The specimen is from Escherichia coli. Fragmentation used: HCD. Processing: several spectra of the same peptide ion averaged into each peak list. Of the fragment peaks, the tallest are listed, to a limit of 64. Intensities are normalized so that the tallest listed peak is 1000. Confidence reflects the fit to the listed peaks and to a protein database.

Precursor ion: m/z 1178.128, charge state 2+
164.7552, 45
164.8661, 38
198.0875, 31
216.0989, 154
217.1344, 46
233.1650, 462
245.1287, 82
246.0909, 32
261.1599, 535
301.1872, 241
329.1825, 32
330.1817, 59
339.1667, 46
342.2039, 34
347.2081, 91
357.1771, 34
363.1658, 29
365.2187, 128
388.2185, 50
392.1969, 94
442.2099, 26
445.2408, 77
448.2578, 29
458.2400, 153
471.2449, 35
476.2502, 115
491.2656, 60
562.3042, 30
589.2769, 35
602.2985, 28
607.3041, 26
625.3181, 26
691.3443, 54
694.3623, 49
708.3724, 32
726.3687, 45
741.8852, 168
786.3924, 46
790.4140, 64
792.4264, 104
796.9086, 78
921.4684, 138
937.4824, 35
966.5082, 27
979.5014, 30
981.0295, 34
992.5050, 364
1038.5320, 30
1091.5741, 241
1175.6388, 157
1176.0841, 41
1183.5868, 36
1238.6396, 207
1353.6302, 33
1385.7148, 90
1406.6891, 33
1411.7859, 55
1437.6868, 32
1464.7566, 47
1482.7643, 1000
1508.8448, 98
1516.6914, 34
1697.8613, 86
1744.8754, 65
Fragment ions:
internal SQ-H2O 198.0875
internal SQ 216.0989
internal PF-CO 217.1344
internal FL-CO 233.1650
internal PF 245.1287
internal FL 261.1599
y3 301.1872
internal LSQ 329.1825
y4 388.2185
internal PFF 392.1969
y5 445.2408
internal FLSQ 476.2502
internal PFFV 491.2656
internal PFFVA 562.3042
internal PFFVAE 691.3443
y14^2+ 741.8852
y8 792.4264
y15-H2O^2+ 796.9086
y9 921.4684
y18^2+ 979.5014
y10 992.5050
y11 1091.5741
y12 1238.6396
y13 1385.7148
y14-H2O 1464.7566
y14 1482.7643
y16 1697.8613
Candidate: IQRFLSQPFFVAEVFTGSPGK, 99%
Calculated monoisotopic mass: 2354.2423 Da
Matched intensity: 71%
Protein's organism: Escherichia coli
Residues the ladder does not order: I1-R3, F4-L5, S6-Q7, V14-T16, P19-K21